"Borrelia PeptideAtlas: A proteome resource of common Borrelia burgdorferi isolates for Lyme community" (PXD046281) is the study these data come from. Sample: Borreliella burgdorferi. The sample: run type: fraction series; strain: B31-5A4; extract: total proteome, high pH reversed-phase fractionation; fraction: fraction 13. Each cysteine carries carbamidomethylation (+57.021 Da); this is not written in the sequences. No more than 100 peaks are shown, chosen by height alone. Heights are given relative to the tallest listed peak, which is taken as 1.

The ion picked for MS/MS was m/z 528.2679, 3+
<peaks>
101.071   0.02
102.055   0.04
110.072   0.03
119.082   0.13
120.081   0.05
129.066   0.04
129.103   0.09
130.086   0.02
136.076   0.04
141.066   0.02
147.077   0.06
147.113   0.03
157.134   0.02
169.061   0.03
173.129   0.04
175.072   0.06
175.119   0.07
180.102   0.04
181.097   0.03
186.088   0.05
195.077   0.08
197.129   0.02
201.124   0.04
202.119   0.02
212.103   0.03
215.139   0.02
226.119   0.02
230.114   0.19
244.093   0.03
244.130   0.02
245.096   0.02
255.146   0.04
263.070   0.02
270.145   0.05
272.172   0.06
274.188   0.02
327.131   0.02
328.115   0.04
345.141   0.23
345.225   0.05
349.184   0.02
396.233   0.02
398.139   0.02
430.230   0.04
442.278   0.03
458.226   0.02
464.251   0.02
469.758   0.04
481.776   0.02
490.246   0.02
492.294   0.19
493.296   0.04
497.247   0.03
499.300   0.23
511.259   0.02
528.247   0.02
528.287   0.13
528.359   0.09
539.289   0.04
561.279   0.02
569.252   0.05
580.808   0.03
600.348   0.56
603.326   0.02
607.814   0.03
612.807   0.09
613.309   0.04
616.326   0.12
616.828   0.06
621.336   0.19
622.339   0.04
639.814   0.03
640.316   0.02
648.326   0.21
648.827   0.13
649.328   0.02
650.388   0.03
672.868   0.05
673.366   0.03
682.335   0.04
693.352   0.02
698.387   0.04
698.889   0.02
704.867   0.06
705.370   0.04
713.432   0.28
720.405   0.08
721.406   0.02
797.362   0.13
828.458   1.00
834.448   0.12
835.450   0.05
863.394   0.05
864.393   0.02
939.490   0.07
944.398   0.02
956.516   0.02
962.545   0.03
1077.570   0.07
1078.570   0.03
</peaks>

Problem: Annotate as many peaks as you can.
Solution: 175.119 y1 +R, 274.188 y2 +V, 345.225 y3 +A, 492.294 y4 +F, 621.336 y5 +E, 720.405 y6 +V, 834.448 y7 +N, 962.545 y8 +K, 481.776 y8 2+, 1077.570 y9 +D, 539.289 y9 2+, 612.807 y10 2+ +M[+15.9949], 648.326 y11 2+ +A, 175.072 b2 +SS, 863.394 b8, 603.326 y5-H2O, 580.808 y10-CH4SO 2+, 616.326 y11-CH4SO 2+, 639.814 y11-NH3 2+, 270.145 b3-H2O, 147.077 a2, 102.055 imm. E, 120.081 imm. F, 493.296 y4 isotope, 613.309 y10 2+ isotope, 616.828 y11-CH4SO 2+ isotope, 622.339 y5 isotope, 640.316 y11-NH3 2+ isotope, 648.827 y11 2+ isotope, 649.328 y11 2+ 2nd isotope, 721.406 y6 isotope, 835.450 y7 isotope, 864.393 b8 isotope, 1078.570 y9 isotope

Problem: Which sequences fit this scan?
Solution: SSIAM[+15.9949]DKNVEFAVR 99%

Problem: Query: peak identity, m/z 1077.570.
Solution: The peak at m/z 1077.570 is the ion y9, which here means the last 9 residues (DKNVEFAVR), charge 1+.

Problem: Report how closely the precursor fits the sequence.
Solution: Calculated m/z 528.2680 implies an error of -0.1 ppm.

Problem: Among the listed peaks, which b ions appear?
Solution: b2 and b8.